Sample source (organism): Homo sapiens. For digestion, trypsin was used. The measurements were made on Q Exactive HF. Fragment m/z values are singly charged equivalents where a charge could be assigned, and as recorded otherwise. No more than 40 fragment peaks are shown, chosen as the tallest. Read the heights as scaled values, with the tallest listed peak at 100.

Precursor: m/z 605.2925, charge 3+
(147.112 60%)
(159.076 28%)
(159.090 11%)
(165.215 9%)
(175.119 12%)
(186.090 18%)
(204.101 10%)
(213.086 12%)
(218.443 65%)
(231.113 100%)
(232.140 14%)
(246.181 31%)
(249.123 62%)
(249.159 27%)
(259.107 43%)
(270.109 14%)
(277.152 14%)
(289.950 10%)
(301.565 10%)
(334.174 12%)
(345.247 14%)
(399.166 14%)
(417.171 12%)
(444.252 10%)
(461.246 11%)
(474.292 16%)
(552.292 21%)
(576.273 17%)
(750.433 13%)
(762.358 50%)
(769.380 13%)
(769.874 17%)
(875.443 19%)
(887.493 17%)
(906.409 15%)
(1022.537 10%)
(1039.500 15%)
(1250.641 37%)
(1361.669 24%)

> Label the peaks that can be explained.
{"147.112": "y1 +K", "246.181": "y2 +V", "345.247": "y3 +V", "474.292": "y4 +E", "750.433": "y6 +YI", "887.493": "y7 +H", "444.252": "y7++", "552.292": "y9++ +TD", "1250.641": "y10 +F", "769.380": "y13++ +GTE", "1361.669": "y11-H2O", "259.107": "b2-H2O", "249.123": "a2", "159.076": "int(GT)", "249.159": "int(YI-CO)", "277.152": "int(YI)"}

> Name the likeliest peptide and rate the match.
EFGTEFTDHYIEVVK (confident)

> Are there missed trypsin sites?
Zero missed sites.

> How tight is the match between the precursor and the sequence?
Error in ppm: -0.7 (calculated m/z 605.2930).